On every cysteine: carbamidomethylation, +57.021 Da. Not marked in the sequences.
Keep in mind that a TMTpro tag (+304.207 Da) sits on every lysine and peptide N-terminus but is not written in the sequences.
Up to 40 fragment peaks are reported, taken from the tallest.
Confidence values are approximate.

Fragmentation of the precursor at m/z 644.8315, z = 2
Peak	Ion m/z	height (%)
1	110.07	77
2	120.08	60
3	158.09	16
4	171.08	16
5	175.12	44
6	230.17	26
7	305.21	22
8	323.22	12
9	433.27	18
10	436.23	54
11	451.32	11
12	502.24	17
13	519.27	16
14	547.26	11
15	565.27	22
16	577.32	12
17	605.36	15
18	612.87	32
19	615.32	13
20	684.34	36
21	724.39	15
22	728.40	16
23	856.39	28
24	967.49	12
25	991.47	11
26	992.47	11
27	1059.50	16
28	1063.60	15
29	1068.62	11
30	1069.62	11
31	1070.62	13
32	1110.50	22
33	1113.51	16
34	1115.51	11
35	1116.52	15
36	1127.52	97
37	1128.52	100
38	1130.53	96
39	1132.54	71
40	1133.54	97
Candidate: QGSFQ[+0.9840]GGFR [99%]
Molecular formula: C51[13C]7H86N14[15N]2O17
Calculated mass: 1287.6532 Da
Mass error: -3.7 ppm
Cleavages seen: 6 of 8
Interpreted peaks:
F immonium	120.08
y1-NH3	158.09
y1	175.12
whole tag	305.21
b1	433.27
y4	436.23
y5	565.27
b3	577.32
b4	724.39
y8	856.39
b7	967.49

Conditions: Species of origin: Homo sapiens. Enzyme used for proteolysis: trypsin. Peptides were fragmented with HCD and the spectra were recorded on Orbitrap Exploris 480.